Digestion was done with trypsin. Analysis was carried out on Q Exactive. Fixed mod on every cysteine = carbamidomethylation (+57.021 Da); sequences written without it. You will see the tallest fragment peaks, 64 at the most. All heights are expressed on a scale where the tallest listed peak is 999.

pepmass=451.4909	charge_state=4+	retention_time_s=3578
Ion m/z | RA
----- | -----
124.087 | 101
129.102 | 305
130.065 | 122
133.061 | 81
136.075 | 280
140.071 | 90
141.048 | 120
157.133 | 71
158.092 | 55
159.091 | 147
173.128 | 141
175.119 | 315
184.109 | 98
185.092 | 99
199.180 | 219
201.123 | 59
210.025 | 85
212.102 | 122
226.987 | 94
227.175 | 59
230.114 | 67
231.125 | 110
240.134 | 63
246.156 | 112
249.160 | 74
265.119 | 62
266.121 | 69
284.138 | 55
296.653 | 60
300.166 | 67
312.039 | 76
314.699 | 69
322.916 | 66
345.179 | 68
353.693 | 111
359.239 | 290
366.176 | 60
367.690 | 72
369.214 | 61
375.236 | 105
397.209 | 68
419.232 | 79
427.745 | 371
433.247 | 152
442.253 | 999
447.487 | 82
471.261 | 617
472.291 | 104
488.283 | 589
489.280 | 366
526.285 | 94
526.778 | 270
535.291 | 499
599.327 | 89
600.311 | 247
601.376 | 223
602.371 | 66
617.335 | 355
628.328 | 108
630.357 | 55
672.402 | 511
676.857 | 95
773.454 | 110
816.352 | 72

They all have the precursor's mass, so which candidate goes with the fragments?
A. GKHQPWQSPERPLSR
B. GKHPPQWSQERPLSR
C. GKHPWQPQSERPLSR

A (GKHQPWQSPERPLSR). Count of matched b and y ions: 10 for A, 4 for B and 7 for C.

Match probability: 99%
Annotated peaks:
ion	m/z
y8++	471.26
y9++	535.29
y7++	427.75
y1+	175.12
y9-NH3++	526.78
immonium W	159.09
y10++	628.33
y3+	375.24
y4+	472.29
y11++	676.86
y9-H2O++	526.29
y7-NH3++	419.23
b6++	367.69
y5++	314.70
y1-NH3+	158.09
Probable co-eluting peptide: QTALELAR (2+, m/z 451.26): b2+ 230.11, y2+ 246.16, y3+ 359.24, y4+ 488.28, y6+ 672.40, y7+ 773.45